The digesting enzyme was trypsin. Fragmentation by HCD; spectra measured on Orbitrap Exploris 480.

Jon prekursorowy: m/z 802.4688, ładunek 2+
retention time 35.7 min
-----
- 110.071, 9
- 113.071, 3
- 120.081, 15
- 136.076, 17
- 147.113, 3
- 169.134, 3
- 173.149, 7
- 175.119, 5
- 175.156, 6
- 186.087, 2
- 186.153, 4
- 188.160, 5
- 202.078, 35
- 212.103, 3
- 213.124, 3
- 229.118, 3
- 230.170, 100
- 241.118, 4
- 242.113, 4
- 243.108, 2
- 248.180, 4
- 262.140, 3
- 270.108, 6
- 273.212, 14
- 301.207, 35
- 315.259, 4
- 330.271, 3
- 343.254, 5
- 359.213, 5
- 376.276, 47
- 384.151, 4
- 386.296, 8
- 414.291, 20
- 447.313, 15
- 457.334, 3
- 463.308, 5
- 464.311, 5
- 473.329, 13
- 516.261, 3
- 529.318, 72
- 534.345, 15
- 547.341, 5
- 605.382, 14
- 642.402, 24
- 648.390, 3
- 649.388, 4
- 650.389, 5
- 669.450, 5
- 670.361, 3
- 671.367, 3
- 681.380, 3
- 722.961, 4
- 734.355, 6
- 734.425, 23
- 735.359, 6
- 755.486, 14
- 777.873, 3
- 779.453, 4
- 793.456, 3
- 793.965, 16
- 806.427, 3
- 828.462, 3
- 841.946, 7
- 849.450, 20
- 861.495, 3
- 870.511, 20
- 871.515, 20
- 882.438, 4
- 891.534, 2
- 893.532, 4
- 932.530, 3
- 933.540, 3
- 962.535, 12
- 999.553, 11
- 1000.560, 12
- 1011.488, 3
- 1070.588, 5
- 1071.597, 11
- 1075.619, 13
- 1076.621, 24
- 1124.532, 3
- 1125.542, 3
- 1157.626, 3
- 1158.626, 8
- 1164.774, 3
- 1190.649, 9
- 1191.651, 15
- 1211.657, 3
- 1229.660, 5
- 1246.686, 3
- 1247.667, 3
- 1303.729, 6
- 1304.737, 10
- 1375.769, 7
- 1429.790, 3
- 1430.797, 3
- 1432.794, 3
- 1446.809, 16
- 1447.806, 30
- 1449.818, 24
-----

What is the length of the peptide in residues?
Residue count: 11.

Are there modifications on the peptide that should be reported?
Yes, modified as follows: a TMT 6/10/11-plex tag on the N-terminus and a TMT 6/10/11-plex tag on K11.

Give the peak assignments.
229.118 is internal ID, 230.170 is intact tag, 273.212 is a1, 301.207 is b1, 376.276 is y1, 386.296 is a2, 414.291 is b2, 447.313 is y2, 529.318 is b3, 534.345 is y3, 605.382 is y4, 642.402 is b4, 734.425 is y5, 755.486 is b5, 793.456 is prec-H2O^2, 849.450 is y6, 870.511 is b6, 871.515 is b6 13C, 962.535 is y7, 999.553 is b7, 1000.560 is b7 13C, 1070.588 is b8, 1075.619 is y8, 1157.626 is b9, 1190.649 is y9, 1303.729 is y10

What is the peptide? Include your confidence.
(+229.16)-AIDLIDEASAK(+229.16) [99%]

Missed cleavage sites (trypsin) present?
No site was missed.

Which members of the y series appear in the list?
y1, y2, y3, y4, y5, y6, y7, y8, y9 and y10.

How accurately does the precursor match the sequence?
The deviation from the calculated m/z of 802.4690 is -0.2 ppm.